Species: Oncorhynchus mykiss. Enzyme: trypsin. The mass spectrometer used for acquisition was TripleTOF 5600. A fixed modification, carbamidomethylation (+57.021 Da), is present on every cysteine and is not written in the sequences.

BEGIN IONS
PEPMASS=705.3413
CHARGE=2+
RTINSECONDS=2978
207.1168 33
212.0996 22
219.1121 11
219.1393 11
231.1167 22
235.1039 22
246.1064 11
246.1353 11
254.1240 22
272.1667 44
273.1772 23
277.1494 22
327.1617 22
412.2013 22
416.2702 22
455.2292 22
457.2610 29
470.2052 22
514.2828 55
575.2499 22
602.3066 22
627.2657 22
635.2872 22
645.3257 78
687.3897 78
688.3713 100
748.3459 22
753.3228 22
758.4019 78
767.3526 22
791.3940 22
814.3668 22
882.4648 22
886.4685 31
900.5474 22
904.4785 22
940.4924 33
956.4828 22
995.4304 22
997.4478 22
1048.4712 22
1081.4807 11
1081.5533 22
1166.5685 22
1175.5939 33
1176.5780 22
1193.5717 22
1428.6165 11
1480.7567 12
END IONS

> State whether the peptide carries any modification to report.
No reportable modification.

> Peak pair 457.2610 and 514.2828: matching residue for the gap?
For a gap of 57.0218, the match is glycine (G), with residue mass 57.0215.

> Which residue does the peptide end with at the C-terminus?
Residue: arginine (R).

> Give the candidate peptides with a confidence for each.
SFSTTQLMGNAPR - high, 99%

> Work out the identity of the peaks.
a2	207.1168
b2	235.1039
y2	272.1667
y4	457.2610
y5	514.2828
y6	645.3257
b7-NH3	748.3459
y7	758.4019
y8	886.4685
y11	1175.5939